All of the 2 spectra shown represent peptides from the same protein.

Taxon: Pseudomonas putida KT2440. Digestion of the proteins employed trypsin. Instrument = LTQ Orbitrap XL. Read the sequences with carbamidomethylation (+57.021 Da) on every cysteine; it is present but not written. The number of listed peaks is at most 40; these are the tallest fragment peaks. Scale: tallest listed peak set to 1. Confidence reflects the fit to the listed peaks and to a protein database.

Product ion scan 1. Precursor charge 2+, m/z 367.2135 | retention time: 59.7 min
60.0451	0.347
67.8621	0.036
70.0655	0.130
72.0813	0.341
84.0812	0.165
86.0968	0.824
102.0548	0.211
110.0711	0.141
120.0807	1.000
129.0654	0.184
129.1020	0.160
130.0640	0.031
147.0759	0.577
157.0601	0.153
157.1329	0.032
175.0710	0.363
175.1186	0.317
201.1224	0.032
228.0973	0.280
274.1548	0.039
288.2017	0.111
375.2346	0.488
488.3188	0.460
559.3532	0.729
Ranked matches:
1) SSALSIR	99%
Fragment matches: 60.0451 -> a1, 86.0968 -> Imm-L/I, 147.0759 -> a2, 157.0601 -> b2-H2O, 175.0710 -> b2, 175.1186 -> y1, 201.1224 -> int(LS), 228.0973 -> b3-H2O, 288.2017 -> y2, 375.2346 -> y3, 488.3188 -> y4, 559.3532 -> y5

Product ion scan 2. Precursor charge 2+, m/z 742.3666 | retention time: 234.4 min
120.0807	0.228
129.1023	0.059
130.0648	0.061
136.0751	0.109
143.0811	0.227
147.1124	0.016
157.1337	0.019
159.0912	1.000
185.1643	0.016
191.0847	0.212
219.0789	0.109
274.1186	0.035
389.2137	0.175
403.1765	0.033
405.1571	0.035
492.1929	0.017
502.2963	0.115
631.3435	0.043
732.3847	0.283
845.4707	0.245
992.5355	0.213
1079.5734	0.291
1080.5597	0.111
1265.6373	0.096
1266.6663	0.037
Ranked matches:
1) SMWSFLTELNQK	99%
Fragment matches: 120.0807 -> Imm-F, 129.1023 -> y1-H2O, 147.1124 -> y1, 159.0912 -> Imm-W, 191.0847 -> a2, 219.0789 -> b2, 274.1186 -> int(WS), 389.2137 -> y3, 405.1571 -> b3, 492.1929 -> b4, 502.2963 -> y4, 631.3435 -> y5, 732.3847 -> y6, 845.4707 -> y7, 992.5355 -> y8, 1079.5734 -> y9, 1265.6373 -> y10

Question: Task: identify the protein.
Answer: ABC transporter-ATP binding subunit (yadG, Q88LN4).

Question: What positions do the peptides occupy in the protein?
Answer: SSALSIR (2-8), SMWSFLTELNQK (174-185).

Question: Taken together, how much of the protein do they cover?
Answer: Covered residues: 19/310 (6%).